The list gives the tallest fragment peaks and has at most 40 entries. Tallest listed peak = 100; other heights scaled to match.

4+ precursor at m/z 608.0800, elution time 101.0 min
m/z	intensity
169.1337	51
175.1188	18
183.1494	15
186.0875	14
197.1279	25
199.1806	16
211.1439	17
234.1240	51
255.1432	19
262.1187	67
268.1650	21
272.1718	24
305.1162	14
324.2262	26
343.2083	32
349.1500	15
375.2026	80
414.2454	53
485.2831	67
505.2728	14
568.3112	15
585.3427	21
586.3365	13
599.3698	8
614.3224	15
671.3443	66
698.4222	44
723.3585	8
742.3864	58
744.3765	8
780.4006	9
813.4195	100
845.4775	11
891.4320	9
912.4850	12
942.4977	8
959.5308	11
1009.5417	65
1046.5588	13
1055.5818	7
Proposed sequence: NFLPILFNLYGQPVAAGEAAAPR (prob. 0.99)
Mods: none; Monoisotopic mass: 2428.2903 Da; Explained intensity: 91%; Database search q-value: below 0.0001; Protein match: RRP12-like protein (Rrp12, Q6P5B0); Position in protein: 689-711; Observed mass: 2428.291 Da
Peak labels:
813.4195 y9
375.2026 b3
262.1187 b2
485.2831 y5
671.3443 y7
1009.5417 y11
742.3864 y8
414.2454 y4
234.1240 a2
169.1337 int. PV-CO
698.4222 b6
343.2083 y3
324.2262 int. LPI
197.1279 int. PV
272.1718 y2
585.3427 b5
268.1650 int. PVA
255.1432 y2-NH3
175.1188 y1
211.1439 int. LP
568.3112 b5-NH3
183.1494 int. LP-CO
349.1500 int. YGQ
614.3224 y6
186.0875 int. GQ
505.2728 y11++
912.4850 y10
959.5308 b8
942.4977 b8-NH3
1055.5818 b9-NH3

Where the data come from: Species: Mus musculus. The sample: material: nuclear extract; extract: GFP-trap immunoprecipitate. The protease used was trypsin. The fragmentation method was HCD, and the measurements were made on Q Exactive HF-X.